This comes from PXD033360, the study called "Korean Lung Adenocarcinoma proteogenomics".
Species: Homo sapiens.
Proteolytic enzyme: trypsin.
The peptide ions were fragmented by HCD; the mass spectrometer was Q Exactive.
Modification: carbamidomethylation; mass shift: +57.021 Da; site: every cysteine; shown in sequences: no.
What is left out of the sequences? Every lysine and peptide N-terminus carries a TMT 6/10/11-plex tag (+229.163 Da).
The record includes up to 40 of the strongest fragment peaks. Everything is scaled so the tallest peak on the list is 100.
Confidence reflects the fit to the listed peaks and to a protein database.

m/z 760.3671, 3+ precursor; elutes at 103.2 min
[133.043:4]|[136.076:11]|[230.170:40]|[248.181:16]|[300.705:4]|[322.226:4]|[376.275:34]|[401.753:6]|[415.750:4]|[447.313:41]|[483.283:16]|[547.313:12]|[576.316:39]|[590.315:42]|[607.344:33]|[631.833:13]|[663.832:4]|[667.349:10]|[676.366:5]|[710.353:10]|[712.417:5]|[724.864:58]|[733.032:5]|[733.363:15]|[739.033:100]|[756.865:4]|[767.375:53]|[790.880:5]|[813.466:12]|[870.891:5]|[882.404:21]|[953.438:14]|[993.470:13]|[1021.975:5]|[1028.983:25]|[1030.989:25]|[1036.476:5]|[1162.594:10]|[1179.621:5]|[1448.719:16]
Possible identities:
  TLRETYGEM(+15.99)ADCCAK, near certain
Modified residues: oxidation on M9 | Precursor mass error: -0.1 ppm | Share of listed intensity explained: 62% | Backbone bonds with an ion: 9 of 14 | Organism: Homo sapiens | Specificity: one end was not made by the enzyme | Residues the ladder does not order: T1-R3, E4-T5, Y6-E8
Peaks accounted for: 376.275 y1 +K, 447.313 y2 +A, 607.344 y3 +C, 767.375 y4 +C, 882.404 y5 +D, 953.438 y6 +A, 300.705 b3++ +TLR, 415.750 b5++ +ET, 1179.621 b8 +YGE, 590.315 b8++, 663.832 b9++ +M(+15.99), 756.865 b11++ +AD, 1036.476 y7-CH4SO, 712.417 b4-NH3, 813.466 b5-NH3, 1162.594 b8-NH3, 1448.719 b11-CH4SO, 739.033 parent-CH4SO+++, 133.043 imm(C(cam)), 136.076 imm(Y), 230.170 cleaved tag